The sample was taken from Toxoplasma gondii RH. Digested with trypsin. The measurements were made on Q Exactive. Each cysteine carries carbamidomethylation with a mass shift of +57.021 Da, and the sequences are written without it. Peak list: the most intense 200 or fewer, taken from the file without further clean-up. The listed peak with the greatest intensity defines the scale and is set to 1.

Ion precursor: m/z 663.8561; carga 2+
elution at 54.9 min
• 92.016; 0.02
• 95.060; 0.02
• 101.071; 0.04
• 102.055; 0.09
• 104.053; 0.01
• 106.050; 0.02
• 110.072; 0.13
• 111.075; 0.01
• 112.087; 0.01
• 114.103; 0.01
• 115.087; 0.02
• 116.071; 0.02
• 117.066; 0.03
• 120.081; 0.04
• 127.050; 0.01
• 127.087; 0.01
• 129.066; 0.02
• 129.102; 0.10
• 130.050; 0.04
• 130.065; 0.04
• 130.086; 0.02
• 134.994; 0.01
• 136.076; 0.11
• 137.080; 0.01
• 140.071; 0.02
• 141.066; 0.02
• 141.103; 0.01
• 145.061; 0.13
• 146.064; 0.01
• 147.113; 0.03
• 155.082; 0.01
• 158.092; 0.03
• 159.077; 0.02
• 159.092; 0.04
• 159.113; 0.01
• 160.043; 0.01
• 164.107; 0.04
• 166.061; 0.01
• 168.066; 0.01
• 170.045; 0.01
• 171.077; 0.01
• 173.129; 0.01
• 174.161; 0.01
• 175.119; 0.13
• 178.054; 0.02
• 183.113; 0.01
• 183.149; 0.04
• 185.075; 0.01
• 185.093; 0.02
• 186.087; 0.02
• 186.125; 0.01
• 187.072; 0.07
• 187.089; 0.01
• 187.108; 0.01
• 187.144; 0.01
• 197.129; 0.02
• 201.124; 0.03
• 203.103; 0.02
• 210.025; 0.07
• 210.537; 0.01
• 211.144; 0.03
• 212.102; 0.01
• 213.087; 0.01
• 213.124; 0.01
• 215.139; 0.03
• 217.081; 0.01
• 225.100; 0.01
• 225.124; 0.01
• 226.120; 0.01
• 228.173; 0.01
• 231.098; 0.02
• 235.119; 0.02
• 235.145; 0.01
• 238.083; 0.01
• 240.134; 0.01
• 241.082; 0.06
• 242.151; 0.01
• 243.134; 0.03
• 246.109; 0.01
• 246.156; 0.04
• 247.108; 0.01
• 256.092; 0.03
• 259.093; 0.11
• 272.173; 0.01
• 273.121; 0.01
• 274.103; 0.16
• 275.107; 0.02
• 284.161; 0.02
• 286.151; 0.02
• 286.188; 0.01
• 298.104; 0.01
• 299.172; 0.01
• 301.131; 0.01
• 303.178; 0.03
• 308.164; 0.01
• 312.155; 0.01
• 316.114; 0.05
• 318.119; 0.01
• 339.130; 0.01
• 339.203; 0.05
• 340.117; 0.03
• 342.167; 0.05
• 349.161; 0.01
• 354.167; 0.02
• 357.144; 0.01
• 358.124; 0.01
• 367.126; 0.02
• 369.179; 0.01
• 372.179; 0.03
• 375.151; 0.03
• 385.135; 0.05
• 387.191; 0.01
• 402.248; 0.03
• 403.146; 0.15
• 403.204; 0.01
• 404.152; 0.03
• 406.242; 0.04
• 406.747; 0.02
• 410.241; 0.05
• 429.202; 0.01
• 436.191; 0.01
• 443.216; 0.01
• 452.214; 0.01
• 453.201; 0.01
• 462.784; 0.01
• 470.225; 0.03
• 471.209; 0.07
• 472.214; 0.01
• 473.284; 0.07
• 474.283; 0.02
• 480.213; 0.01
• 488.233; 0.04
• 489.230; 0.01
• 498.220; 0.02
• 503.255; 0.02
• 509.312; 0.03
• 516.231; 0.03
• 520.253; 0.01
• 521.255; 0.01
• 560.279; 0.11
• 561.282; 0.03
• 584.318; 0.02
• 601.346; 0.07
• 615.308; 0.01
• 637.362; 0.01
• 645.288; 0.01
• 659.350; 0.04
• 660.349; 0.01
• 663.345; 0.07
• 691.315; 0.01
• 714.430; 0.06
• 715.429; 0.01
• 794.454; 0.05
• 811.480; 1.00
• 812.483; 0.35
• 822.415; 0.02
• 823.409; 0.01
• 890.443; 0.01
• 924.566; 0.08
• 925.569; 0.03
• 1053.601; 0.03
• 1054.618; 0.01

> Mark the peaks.
101.071 → Imm-Q
102.055 → Imm-E
112.087 → Imm-R-NH3
117.066 → a2
127.050 → b2-H2O
145.061 → b2
146.064 → b2 M+1
158.092 → y1-NH3
159.077 → GE-CO internal
175.119 → y1
183.149 → LP-CO internal
187.072 → GE internal
211.144 → LP internal
215.139 → EL-CO internal
225.124 → EL-H2O internal
231.098 → EE-CO internal
241.082 → EE-H2O internal
242.151 → LQ internal
243.134 → EL internal
246.109 → a3
256.092 → b3-H2O
259.093 → EE internal
274.103 → b3
275.107 → b3 M+1
286.151 → y2-NH3
298.104 → GEE-H2O internal
299.172 → QAV internal
303.178 → y2
316.114 → GEE internal
339.203 → PLQ internal
354.167 → EEL-H2O internal
372.179 → EEL internal
375.151 → a4
385.135 → b4-H2O
402.248 → y3
403.146 → b4
404.152 → b4 M+1
406.242 → y7++
406.747 → y7++ M+1
410.241 → PLQA internal
429.202 → GEEL internal
462.784 → y8++
473.284 → y4
488.233 → a5
498.220 → b5-H2O
509.312 → PLQAV internal
516.231 → b5
584.318 → y5-NH3
601.346 → y5
714.430 → y6
715.429 → y6 M+1
794.454 → y7-NH3
811.480 → y7
812.483 → y7 M+1
924.566 → y8
925.569 → y8 M+1
1053.601 → y9

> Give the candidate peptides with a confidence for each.
1. SGEELPLQAVQR, 99%

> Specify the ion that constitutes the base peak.
The ion y7 gives the peak at m/z 811.480; it corresponds to the last 7 residues (PLQAVQR), charge 1+.